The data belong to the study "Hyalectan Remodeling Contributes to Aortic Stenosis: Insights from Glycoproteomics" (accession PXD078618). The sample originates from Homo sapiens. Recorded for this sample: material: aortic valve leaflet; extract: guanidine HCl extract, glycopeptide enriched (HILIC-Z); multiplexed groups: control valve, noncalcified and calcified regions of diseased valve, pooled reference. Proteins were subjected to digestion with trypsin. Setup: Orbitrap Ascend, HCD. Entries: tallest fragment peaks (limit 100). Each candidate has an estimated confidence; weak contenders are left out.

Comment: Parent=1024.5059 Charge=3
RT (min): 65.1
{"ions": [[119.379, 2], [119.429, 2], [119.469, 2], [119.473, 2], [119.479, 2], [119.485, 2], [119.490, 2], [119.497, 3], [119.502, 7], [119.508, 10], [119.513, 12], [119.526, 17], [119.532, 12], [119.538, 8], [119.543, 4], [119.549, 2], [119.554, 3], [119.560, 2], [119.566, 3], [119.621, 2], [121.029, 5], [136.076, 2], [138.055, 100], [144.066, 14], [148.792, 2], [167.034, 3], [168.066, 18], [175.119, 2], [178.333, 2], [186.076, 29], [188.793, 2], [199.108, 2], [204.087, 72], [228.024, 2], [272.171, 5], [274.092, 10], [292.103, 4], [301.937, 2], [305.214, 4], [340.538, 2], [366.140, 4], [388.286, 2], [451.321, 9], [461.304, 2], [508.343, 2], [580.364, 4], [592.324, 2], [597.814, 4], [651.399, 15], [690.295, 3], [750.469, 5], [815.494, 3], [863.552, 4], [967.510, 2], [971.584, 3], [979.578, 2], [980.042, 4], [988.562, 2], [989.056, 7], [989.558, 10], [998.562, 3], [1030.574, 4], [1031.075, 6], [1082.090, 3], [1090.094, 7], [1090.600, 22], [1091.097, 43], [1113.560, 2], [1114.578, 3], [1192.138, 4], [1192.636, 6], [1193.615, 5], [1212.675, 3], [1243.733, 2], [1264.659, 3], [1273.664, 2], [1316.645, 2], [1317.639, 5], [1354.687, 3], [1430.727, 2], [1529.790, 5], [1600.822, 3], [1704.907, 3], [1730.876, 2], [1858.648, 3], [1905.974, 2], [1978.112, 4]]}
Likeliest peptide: [TMTpro]-NMTLFSDLVAEK[TMTpro] with an N-glycan of about 1095 Da, composition not settled
Conf.: good, 90%
Lower-ranked matches: none close
Measured neutral mass: 3070.496 Da
Fragment matches: HexNAc fragment oxonium = 138.055, HexNAc oxonium = 204.087, HexNAc-H2O oxonium = 186.076, HexNAc-2H2O oxonium = 168.066, y3 = 651.399, HexNAc fragment oxonium = 144.066, y1 = 451.321, Y1++ = 1090.094, y4 = 750.469, y2 = 580.364, HexHexNAc oxonium = 366.140, tag ion = 305.214, y5 = 863.552, y8 = 1212.675, Y0++ = 988.562, b7 = 1113.560